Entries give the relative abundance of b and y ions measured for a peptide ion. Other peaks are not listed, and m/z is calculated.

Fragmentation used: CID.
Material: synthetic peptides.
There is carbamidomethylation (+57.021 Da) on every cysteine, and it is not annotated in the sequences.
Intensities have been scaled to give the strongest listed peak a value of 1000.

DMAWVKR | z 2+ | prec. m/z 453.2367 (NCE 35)
175.119 (110) <y1>
247.075 (363) <b2>
294.684 (108) <y4(2+)>
303.214 (137) <y2>
318.112 (170) <b3>
330.203 (699) <y5(2+)>
366.181 (1) <b6(2+)>
395.723 (1000) <y6(2+)>
402.282 (427) <y3>
504.191 (94) <b4>
588.362 (755) <y4>
603.260 (63) <b5>
659.399 (785) <y5>
731.354 (4) <b6>
790.439 (1) <y6>

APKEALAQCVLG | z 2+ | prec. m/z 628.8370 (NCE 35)
189.123 (49) <y2>
288.192 (27) <y3>
297.192 (55) <b3>
341.200 (6) <b7(2+)>
405.229 (12) <b8(2+)>
426.235 (97) <b4>
448.222 (250) <y4>
485.245 (133) <b9(2+)>
497.272 (205) <b5>
534.779 (940) <b10(2+)>
576.281 (237) <y5>
591.321 (1000) <b11(2+)>
593.318 (131) <y11(2+)>
610.356 (897) <b6>
647.318 (103) <y6>
681.393 (536) <b7>
760.402 (103) <y7>
809.452 (566) <b8>
831.439 (19) <y8>
960.482 (52) <y9>
969.482 (117) <b9>
1068.551 (398) <b10>
1088.577 (25) <y10>
1185.630 (1) <y11>

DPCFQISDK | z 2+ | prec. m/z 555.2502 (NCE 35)
213.087 (66) <b2>
231.632 (2) <y4(2+)>
262.140 (96) <y2>
295.661 (7) <y5(2+)>
349.172 (559) <y3>
369.195 (7) <y6(2+)>
373.118 (350) <b3>
449.210 (1000) <y7(2+)>
462.256 (376) <y4>
497.737 (760) <y8(2+)>
520.186 (199) <b4>
590.314 (520) <y5>
648.245 (248) <b5>
737.383 (816) <y6>
761.329 (434) <b6>
848.361 (114) <b7>
897.413 (483) <y7>
963.388 (114) <b8>
994.466 (6) <y8>

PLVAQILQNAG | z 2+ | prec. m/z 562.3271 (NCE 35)
211.144 (20) <b2>
261.119 (82) <y3>
310.213 (51) <b3>
381.250 (67) <b4>
389.178 (199) <y4>
502.262 (761) <y5>
509.308 (180) <b5>
615.346 (127) <y6>
622.392 (1000) <b6>
735.476 (340) <b7>
743.405 (69) <y7>
814.442 (82) <y8>
863.535 (246) <b8>
913.510 (3) <y9>
977.578 (123) <b9>

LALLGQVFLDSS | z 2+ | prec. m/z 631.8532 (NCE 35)
185.128 (40) <b2>
193.082 (62) <y2>
298.213 (185) <b3>
308.109 (164) <y3>
411.297 (265) <b4>
421.193 (167) <y4>
468.318 (74) <b5>
568.261 (1000) <y5>
596.377 (624) <b6>
667.330 (426) <y6>
695.445 (984) <b7>
795.388 (75) <y7>
842.513 (409) <b8>
852.410 (399) <y8>
955.598 (612) <b9>
965.494 (155) <y9>
1070.625 (323) <b10>
1078.578 (26) <y10>
1149.615 (40) <y11>
1157.656 (69) <b11>

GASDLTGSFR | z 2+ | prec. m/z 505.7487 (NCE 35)
175.119 (26) <y1>
216.098 (35) <b3>
284.148 (2) <y5(2+)>
322.187 (125) <y2>
331.125 (79) <b4>
340.690 (16) <y6(2+)>
398.203 (34) <y7(2+)>
409.219 (149) <y3>
441.719 (344) <y8(2+)>
444.209 (499) <b5>
466.241 (841) <y4>
477.238 (10) <y9(2+)>
545.257 (405) <b6>
567.289 (1000) <y5>
602.278 (59) <b7>
680.373 (204) <y6>
689.310 (40) <b8>
795.400 (104) <y7>
836.378 (21) <b9>
882.432 (134) <y8>

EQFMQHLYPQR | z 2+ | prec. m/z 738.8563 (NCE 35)
258.108 (38) <b2>
303.178 (15) <y2>
400.230 (1000) <y3>
401.171 (101) <b6(2+)>
405.177 (55) <b3>
407.222 (55) <y6(2+)>
457.713 (2) <b7(2+)>
471.251 (12) <y7(2+)>
536.771 (69) <y8(2+)>
539.245 (4) <b8(2+)>
563.294 (874) <y4>
610.306 (393) <y9(2+)>
664.276 (63) <b5>
674.335 (198) <y10(2+)>
676.378 (311) <y5>
801.335 (146) <b6>
813.437 (473) <y6>
914.419 (543) <b7>
941.495 (257) <y7>
1072.536 (151) <y8>
1077.482 (761) <b8>
1174.535 (14) <b9>
1219.604 (105) <y9>
1302.594 (56) <b10>
1347.663 (7) <y10>

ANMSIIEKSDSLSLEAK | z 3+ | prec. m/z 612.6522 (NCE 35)
186.087 (59) <b2>
218.150 (35) <y2>
274.158 (3) <y5(2+)>
317.128 (55) <b3>
330.700 (15) <y6(2+)>
347.193 (20) <y3>
374.216 (22) <y7(2+)>
404.160 (34) <b4>
431.729 (5) <y8(2+)>
444.236 (18) <b8(2+)>
460.277 (75) <y4>
475.245 (6) <y9(2+)>
487.752 (27) <b9(2+)>
517.244 (82) <b5>
539.293 (90) <y10(2+)>
545.266 (125) <b10(2+)>
547.309 (284) <y5>
588.782 (121) <b11(2+)>
603.814 (168) <y11(2+)>
630.328 (25) <b6>
645.324 (69) <b12(2+)>
660.356 (488) <y12(2+)>
660.393 (488) <y6>
688.840 (48) <b13(2+)>
716.898 (222) <y13(2+)>
745.382 (12) <b14(2+)>
747.425 (135) <y7>
759.371 (24) <b7>
760.414 (808) <y14(2+)>
809.903 (77) <b15(2+)>
825.935 (1000) <y15(2+)>
845.422 (36) <b16(2+)>
862.452 (48) <y8>
882.956 (73) <y16(2+)>
887.466 (8) <b8>
949.484 (50) <y9>
974.498 (8) <b9>
1077.579 (6) <y10>
1089.525 (14) <b10>
1176.557 (7) <b11>
1206.621 (1) <y11>
1289.641 (2) <b12>
1319.705 (1) <y12>
1376.673 (1) <b13>

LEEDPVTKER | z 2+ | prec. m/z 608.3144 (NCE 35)
175.119 (13) <y1>
243.134 (222) <b2>
304.162 (33) <y2>
316.690 (3) <y5(2+)>
365.216 (235) <y6(2+)>
372.177 (48) <b3>
422.730 (67) <y7(2+)>
432.257 (54) <y3>
487.203 (473) <b4>
487.251 (473) <y8(2+)>
521.259 (3) <b9(2+)>
533.304 (139) <y4>
551.772 (178) <y9(2+)>
584.256 (10) <b5>
632.373 (41) <y5>
683.325 (35) <b6>
729.425 (1000) <y6>
784.372 (22) <b7>
844.452 (225) <y7>
912.467 (10) <b8>
973.495 (258) <y8>
1041.510 (58) <b9>
1102.537 (18) <y9>

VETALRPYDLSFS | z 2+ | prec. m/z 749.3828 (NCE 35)
229.118 (16) <b2>
253.118 (113) <y2>
330.166 (21) <b3>
335.698 (1) <b6(2+)>
340.150 (45) <y3>
384.224 (3) <b7(2+)>
401.203 (11) <b4>
453.234 (39) <y4>
465.756 (3) <b8(2+)>
514.287 (46) <b5>
523.269 (10) <b9(2+)>
549.285 (4) <y9(2+)>
568.261 (29) <y5>
579.811 (89) <b10(2+)>
584.803 (2) <y10(2+)>
623.327 (372) <b11(2+)>
635.327 (26) <y11(2+)>
670.388 (539) <b6>
696.862 (1000) <b12(2+)>
699.849 (8) <y12(2+)>
731.325 (148) <y6>
767.441 (7) <b7>
828.377 (445) <y7>
930.504 (142) <b8>
984.479 (153) <y8>
1045.531 (163) <b9>
1097.563 (55) <y9>
1158.615 (411) <b10>
1168.600 (32) <y10>
1245.647 (506) <b11>
1269.647 (72) <y11>
1392.716 (5) <b12>
1398.690 (1) <y12>

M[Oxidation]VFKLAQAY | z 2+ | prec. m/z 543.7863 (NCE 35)
182.081 (193) <y1>
247.111 (181) <b2>
253.118 (255) <y2>
318.183 (4) <b5(2+)>
347.200 (2) <y6(2+)>
353.701 (7) <b6(2+)>
381.177 (84) <y3>
394.180 (111) <b3>
417.731 (214) <b7(2+)>
420.734 (3) <y7(2+)>
452.214 (68) <y4>
453.249 (1000) <b8(2+)>
470.269 (4) <y8(2+)>
522.274 (47) <b4>
565.298 (38) <y5>
635.359 (62) <b5>
693.393 (118) <y6>
706.396 (173) <b6>
834.454 (430) <b7>
840.461 (426) <y7>
905.491 (269) <b8>
939.530 (16) <y8>